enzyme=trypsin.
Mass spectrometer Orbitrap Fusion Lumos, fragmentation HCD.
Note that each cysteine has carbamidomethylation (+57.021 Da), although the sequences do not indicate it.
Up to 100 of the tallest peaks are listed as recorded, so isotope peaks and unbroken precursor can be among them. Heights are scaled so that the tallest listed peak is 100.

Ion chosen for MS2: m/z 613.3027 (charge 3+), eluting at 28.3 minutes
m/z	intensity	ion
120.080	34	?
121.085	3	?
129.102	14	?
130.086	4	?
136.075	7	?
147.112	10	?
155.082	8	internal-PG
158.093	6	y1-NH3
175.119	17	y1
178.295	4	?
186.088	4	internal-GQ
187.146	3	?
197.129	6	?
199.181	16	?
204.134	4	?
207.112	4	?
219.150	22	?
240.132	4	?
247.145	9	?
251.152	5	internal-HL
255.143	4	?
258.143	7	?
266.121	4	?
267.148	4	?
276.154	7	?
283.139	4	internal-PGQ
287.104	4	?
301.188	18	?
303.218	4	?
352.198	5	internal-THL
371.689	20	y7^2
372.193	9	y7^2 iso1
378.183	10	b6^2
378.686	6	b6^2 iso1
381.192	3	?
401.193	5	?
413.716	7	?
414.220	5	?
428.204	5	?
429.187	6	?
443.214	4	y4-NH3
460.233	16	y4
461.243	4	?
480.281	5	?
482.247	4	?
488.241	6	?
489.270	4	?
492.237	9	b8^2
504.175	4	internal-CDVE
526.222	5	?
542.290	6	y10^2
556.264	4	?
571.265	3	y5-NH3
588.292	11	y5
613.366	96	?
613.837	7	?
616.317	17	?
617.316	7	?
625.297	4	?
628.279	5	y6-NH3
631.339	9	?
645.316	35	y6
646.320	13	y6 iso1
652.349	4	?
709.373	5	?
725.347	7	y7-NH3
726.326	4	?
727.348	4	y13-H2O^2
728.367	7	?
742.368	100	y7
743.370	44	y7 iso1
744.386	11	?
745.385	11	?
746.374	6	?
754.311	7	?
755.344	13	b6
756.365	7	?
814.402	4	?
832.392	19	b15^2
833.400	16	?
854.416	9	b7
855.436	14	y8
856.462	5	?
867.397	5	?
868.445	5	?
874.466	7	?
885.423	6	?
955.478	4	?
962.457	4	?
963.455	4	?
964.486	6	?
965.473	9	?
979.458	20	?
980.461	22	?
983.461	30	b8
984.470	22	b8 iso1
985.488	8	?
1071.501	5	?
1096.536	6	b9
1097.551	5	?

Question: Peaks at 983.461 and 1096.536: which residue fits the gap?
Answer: A residue mass of 113.084, that of leucine or isoleucine (L/I), matches the observed gap of 113.075.

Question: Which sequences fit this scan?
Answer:
#1 KTHLCDVEIPGQGPMR [highly likely, 90%]

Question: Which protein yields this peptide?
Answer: Deaminated glutathione amidase (Nit1, Q8VDK1), residues 157 to 172.